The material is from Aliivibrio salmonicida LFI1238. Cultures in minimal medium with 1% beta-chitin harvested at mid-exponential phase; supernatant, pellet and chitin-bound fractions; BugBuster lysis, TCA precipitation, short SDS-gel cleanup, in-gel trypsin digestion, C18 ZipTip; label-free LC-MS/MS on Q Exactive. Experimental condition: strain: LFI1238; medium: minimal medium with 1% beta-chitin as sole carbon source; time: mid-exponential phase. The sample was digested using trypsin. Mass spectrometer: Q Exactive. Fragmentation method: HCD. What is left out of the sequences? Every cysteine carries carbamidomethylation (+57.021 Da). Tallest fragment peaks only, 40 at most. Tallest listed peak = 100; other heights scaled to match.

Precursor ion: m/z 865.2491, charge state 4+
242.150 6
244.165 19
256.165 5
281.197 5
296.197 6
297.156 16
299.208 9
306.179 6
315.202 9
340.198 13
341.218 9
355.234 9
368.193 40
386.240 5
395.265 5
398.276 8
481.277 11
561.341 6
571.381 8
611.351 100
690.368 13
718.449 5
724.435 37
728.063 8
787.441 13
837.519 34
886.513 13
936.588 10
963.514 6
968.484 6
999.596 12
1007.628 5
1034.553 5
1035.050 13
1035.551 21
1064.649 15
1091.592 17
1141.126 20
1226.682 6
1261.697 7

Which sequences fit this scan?
AKVVYSTVDAIEKHVLEADLVIGAVLIPGAAAPK
Posterior probability: 99%
Runners-up: none found

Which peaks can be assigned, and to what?
611.35 y7 | 368.19 PGAAA internal | 724.44 y8 | 837.52 y9 | 1035.55 b19^2+i | 1141.13 b21^2 | 244.17 y2 | 1091.59 b20^2 | 297.16 PGAA internal | 1064.65 y12 | 1035.05 b19^2 | 690.37 b19^3 | 936.59 y10 | 341.22 VIGA internal | 299.21 b3 | 315.20 y3 | 398.28 b4 | 728.06 b20^3 | 1261.70 b24^2 | 242.15 IGA internal | 306.18 y7^2 | 963.51 b9 | 561.34 b5 | 1007.63 y11 | 1034.55 b10 | 386.24 y4 | 281.20 b3-18
Probably mixed in: VPVVVDAGIGAPSHAAFAM(+15.99)ELGADAVLVNTAIAAAR [z=4] - 296.20 b3 | 395.27 b4 | 787.44 y8 | 886.51 y9 | 999.60 y10